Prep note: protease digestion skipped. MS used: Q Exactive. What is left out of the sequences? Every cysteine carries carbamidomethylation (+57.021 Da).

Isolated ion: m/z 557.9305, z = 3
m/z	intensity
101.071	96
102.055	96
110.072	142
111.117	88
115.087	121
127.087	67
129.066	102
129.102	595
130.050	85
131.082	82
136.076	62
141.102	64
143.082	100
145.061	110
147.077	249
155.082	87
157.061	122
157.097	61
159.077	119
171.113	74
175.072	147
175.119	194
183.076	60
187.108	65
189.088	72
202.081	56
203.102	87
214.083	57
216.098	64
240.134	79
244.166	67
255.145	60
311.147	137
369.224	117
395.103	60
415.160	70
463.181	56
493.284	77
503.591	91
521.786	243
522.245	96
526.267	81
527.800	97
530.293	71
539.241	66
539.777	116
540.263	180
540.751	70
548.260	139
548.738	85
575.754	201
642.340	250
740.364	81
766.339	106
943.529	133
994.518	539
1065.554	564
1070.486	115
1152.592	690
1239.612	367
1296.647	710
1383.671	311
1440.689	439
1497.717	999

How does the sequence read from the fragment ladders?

The neutral mass is 1670.770 Da for the 3+ precursor at m/z 557.9305.

y ions: C-terminus first, starting mass water plus a proton (19.018):
y1 175.119: +156.101 = R
y3 369.224: +194.105 = tentatively P + P
y 994.518: +625.294 = a gap that this step does not resolve
y 1065.554: +71.036 = A
y 1152.592: +87.038 = S
y 1239.612: +87.020 = S
y 1296.647: +57.035 = G
y 1383.671: +87.024 = S
y 1440.689: +57.018 = G
y 1497.717: +57.028 = G
From the last y ion to the intact peptide (MH+): 174.06 = tentatively S + S

Sequence with mass gaps: <gap 174.06>GGSGSSA<gap 625.294><gap 194.105>R.

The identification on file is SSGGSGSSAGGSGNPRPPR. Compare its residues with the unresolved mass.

- SS: calculated 174.064, observed 174.06
- GGSGNPR: calculated 625.293, observed 625.294
- PP: calculated 194.106, observed 194.105
Total: 1670.772 Da calculated, 1670.770 Da from the precursor.

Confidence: 99%
Fragment ions:
101.071  AG-CO internal
129.066  AG internal
131.082  SA-CO internal
145.061  SG internal
147.077  a2
157.061  b2-H2O
159.077  SA internal
175.072  b2
175.119  y1
202.081  SGG internal
214.083  b3-H2O
216.098  SAG internal
255.145  y2-NH3
369.224  y3
415.160  b6-H2O
740.364  y17-H2O^2+
994.518  y10
1065.554  y11
1152.592  y12
1239.612  y13
1296.647  y14
1383.671  y15
1440.689  y16
1497.717  y17